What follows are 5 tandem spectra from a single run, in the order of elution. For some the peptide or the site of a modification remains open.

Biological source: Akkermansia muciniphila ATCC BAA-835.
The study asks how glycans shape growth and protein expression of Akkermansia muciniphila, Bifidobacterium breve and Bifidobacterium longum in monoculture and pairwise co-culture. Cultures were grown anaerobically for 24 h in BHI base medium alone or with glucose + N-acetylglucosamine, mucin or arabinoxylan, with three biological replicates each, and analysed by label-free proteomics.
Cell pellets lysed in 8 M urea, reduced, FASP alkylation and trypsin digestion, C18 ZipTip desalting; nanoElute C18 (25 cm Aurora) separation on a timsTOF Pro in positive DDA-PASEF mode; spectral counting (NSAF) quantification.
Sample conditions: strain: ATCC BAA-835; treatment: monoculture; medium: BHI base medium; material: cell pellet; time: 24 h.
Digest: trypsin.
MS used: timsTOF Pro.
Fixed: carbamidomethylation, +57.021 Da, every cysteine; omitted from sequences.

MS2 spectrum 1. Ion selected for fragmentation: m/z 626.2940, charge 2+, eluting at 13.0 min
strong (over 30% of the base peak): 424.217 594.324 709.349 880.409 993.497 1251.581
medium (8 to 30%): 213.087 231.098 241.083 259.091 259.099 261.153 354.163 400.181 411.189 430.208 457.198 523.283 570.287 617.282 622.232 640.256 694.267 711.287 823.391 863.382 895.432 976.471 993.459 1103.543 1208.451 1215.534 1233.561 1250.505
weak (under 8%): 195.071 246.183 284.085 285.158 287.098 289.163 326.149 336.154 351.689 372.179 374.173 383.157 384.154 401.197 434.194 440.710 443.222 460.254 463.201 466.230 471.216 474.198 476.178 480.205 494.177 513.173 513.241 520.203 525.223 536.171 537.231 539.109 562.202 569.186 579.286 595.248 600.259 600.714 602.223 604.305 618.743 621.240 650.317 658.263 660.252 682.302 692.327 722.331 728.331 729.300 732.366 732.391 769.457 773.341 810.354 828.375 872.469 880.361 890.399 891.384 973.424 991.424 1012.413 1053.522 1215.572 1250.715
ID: EELGNDAVYGGK (confident, 99%)
Elemental formula: C53H82N14O21; Bond coverage: 8 of 11; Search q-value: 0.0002; Protein match: Enolase (eno, A0AAX0WI26); Measured neutral mass: 1250.573 Da
Ion assignments:
| m/z | ion |
|---|---|
| 880.409 | y9 |
| 424.217 | y4 |
| 993.497 | y10 |
| 1251.581 | precursor |
| 709.349 | y7 |
| 594.324 | y6 |
| 823.391 | y8 |
| 711.287 | b7-H2O |
| 411.189 | b4-H2O |
| 523.283 | y5 |
| 863.382 | y9-NH3 |
| 259.091 | b2 |
| 640.256 | b6-H2O |
| 976.471 | y10-NH3 |
| 354.163 | b3-H2O |
| 261.153 | y3 |
| 231.098 | a2 |
| 400.181 | internal LGND |
| 617.282 | precursor-H2O++ |
| 241.083 | b2-H2O |
| 372.179 | b3 |
| 729.300 | b7 |
| 287.098 | internal GND |
| 973.424 | b9-H2O |
| 658.263 | b6 |
| 828.375 | b8 |
| 525.223 | b5-H2O |
| 692.327 | y7-NH3 |
| 991.424 | b9 |
| 440.710 | y9++ |
| 810.354 | b8-H2O |

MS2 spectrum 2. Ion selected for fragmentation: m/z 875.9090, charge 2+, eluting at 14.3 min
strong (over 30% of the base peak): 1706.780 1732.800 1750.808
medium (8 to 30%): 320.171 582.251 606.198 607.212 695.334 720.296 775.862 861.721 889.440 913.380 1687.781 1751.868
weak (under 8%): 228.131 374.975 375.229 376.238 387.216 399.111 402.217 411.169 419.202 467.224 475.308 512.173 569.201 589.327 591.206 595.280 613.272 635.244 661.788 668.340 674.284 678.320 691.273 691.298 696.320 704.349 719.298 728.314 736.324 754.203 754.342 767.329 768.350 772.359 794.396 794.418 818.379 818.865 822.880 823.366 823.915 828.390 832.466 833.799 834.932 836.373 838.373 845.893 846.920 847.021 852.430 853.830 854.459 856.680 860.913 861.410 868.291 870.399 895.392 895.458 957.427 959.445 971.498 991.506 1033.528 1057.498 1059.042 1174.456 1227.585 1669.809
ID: SLHEDIVTQDDVSIR, carrying an aluminium ion in place of three protons (+23.958 Da) at an undetermined site (tentative, 40%) or anything else (tentative, 60%)
Measured neutral mass: 1749.803 Da
Ion assignments:
| m/z | ion |
|---|---|
| 1750.808 | precursor |
| 695.334 | b6 |
| 775.862 | y13++ |
| 582.251 | b5 |
| 320.171 | b3-H2O |
| 375.229 | y3 |
| 767.329 | y13-NH3++ |
| 728.314 | y6 |
| 794.396 | b7 |
| 589.327 | y5 |
| 467.224 | b4 |
| 838.373 | y7-H2O |
| 957.427 | y8 |
| 895.458 | b8 |

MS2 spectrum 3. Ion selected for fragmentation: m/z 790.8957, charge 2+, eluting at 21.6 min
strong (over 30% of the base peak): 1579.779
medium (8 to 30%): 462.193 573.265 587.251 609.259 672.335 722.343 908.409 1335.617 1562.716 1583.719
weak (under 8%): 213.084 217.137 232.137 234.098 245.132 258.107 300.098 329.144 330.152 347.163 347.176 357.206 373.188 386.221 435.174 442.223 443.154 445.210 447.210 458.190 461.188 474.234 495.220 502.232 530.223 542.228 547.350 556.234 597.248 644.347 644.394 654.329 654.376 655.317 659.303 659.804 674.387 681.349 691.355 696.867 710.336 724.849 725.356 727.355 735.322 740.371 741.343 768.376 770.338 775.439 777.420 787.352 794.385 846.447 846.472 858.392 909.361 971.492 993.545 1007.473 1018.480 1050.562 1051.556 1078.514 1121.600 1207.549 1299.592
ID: TPMEAGFAMPSSLIK as its M+1 isotope (fairly confident, 90%)
Elemental formula: C70H114N16O21S2; Bond coverage: 9 of 14; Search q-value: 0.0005; Protein match: Serine/threonine protein kinase (Amuc_0196, B2UM91); Measured neutral mass: 1579.777 Da (M+1 peak)
Ion assignments:
| m/z | ion |
|---|---|
| 1579.779 | precursor |
| 587.251 | b6 |
| 644.394 | y6 |
| 846.472 | y8 |
| 502.232 | a5 |
| 775.439 | y7 |
| 530.223 | b5 |
| 1051.556 | y10 isotope |
| 787.352 | b8-H2O |
| 1121.600 | y11 |
| 1050.562 | y10 |
| 691.355 | y13++ |
| 330.152 | b3 |
| 547.350 | y5 |
| 993.545 | y9 |

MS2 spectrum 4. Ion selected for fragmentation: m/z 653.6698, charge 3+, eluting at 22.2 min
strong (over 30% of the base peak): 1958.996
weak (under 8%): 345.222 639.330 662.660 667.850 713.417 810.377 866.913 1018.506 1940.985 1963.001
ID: LILIQPFDPSTVHDIGR, carrying a calcium ion in place of two protons (+37.947 Da) at an undetermined site (tentative, 40%) or anything else (tentative, 60%)
Measured neutral mass: 1957.988 Da
Ion assignments:
| m/z | ion |
|---|---|
| 1958.996 | precursor |
| 810.377 | y14++ |
| 345.222 | y3 |
| 866.913 | y15++ |

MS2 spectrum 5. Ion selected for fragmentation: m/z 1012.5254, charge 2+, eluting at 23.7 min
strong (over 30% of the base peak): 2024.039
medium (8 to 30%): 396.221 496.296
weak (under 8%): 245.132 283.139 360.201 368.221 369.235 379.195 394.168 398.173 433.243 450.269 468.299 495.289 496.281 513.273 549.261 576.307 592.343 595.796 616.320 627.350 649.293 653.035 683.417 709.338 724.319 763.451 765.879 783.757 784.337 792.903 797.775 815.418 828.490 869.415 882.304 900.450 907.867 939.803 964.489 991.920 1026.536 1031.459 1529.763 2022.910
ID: PANIVPGIDFSDDPLLQGR (leaning, 80%) or anything else (doubtful, 20%)
Measured neutral mass: 2023.036 Da
Ion assignments:
| m/z | ion |
|---|---|
| 2024.039 | precursor |
| 396.221 | b4 |
| 683.417 | y6 |
| 495.289 | b5 |
| 283.139 | b3 |
| 1529.763 | y14 |
| 379.195 | b4-NH3 |
| 360.201 | y3 |
| 592.343 | b6 |